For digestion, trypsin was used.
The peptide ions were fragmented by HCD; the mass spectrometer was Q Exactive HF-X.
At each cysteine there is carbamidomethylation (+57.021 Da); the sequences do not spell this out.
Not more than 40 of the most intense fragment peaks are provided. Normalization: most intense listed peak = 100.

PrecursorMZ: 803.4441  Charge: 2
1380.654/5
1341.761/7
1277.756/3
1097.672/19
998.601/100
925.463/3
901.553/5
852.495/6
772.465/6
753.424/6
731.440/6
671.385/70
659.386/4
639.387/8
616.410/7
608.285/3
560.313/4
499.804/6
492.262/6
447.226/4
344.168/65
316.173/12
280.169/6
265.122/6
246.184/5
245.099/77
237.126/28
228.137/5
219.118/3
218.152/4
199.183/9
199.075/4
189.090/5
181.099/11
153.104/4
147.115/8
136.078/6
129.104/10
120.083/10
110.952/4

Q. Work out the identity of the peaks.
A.
147.115  y1+ +K
246.184  y2+ +V
616.410  y6+
731.440  y7+ +D
901.553  y9+ +GI
998.601  y10+ +P
499.804  y10++
1097.672  y11+ +V
1341.761  y13+ +PM(ox)
671.385  y13++
265.122  b2+ +TY
608.285  b5+ +PM(ox)V
129.104  y1-H2O+
1277.756  y13-CH4SO+
639.387  y13-CH4SO++
344.168  b3-H2O+
237.126  a2+
245.099  int PM(ox)
136.078  Y immonium

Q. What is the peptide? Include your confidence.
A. TYPM(ox)VPGIDLSGIVK (prob. 99%)

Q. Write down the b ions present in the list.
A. b2 and b5.

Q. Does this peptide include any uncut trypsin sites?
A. No missed cleavages.